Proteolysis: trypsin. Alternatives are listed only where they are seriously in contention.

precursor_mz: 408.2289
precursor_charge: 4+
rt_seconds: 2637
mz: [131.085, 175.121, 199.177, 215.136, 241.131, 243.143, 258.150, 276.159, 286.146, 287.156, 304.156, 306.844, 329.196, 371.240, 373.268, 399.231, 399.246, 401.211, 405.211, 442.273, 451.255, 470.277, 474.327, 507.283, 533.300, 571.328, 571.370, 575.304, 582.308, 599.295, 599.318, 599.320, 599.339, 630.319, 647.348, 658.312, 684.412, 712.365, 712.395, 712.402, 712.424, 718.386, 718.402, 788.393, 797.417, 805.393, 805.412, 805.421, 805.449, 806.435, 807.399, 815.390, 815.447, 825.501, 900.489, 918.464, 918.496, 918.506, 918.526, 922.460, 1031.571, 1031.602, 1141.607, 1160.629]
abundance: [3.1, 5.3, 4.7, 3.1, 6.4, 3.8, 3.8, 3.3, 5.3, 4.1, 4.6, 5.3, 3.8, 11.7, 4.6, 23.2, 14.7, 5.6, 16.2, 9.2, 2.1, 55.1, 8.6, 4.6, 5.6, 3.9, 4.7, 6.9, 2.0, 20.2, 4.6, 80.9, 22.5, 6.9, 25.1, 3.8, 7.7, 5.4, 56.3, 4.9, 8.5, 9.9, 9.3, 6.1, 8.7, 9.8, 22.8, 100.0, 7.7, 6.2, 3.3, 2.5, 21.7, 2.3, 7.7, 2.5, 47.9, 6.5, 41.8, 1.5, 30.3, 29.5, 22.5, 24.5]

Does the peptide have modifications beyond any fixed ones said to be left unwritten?
No, there is none to report.

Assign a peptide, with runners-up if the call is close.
{"REIAELISANKTER": "high, 99%"}

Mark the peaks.
y1+ = 175.121; y4-H2O++ = 258.150; b2+ = 286.146; y2+ = 304.156; y8+++ = 306.844; a3+ = 371.240; b3+ = 399.231; y3+ = 405.211; b4+ = 470.277; y9-H2O++ = 507.283; y4+ = 533.300; b5+ = 599.318; y5-NH3+ = 630.319; y5+ = 647.348; b6+ = 712.402; y6+ = 718.386; y7-NH3+ = 788.393; y7+ = 805.412; precursor++ = 815.447; y8-H2O+ = 900.489; y8+ = 918.496; y9+ = 1031.571; y10+ = 1160.629

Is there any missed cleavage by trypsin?
Yes: after R1 and K11 (2 in all).